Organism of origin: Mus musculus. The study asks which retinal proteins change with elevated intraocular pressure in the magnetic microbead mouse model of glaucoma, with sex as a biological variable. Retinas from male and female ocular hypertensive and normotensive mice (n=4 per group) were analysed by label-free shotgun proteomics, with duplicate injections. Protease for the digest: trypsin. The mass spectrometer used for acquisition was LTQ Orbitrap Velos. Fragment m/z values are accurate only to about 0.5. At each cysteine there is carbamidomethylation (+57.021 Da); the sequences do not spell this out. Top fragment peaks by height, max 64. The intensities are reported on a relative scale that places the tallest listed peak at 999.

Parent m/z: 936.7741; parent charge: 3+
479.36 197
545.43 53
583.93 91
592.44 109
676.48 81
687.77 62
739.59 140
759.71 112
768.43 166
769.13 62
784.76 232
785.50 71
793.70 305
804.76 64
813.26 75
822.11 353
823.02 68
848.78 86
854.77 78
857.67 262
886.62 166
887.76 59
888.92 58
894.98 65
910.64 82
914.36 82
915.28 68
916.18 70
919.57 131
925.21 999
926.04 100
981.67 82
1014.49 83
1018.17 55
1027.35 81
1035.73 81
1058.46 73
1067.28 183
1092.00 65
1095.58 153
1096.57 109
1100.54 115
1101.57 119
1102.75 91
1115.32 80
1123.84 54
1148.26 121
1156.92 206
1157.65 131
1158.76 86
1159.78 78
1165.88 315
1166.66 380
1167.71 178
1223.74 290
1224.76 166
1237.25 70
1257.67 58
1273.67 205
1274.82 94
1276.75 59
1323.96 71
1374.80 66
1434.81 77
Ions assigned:
- y_4, 479.36
- y_5 +I, 592.44
- y_6 +F, 739.59
- y_7 +F, 886.62
- y_8 +Q, 1014.49
- y_9 +S, 1101.57
- y_17++, 914.36
- b_7, 676.48
- b_9 +SM[+15.9949], 910.64
- b_10 +A, 981.67
- b_11 +N, 1095.58
- b_12 +A, 1166.66
- b_12++, 583.93
- b_13 +G, 1223.74
- b_15 +PN, 1434.81
- b_16++ +T, 768.43
- b_6-H2O, 545.43
- b_16-H2O++, 759.71
- y_7 iso1, 887.76
- b_11 iso1, 1096.57
- y_9 iso1, 1102.75
- b_12 iso1, 1167.71
- b_13 iso1, 1224.76
Top candidate: HTGPGILSM[+15.9949]ANAGPNTNGSQFFICTAK picked at isotope +1 (90%)
PTMs: oxidation on M9 | Share of listed intensity explained: 36% | Cleavages seen: 14 of 26 | Order not shown by the fragments: H1-L7, S8-M9, P14-N15, N17-G18, C24-K27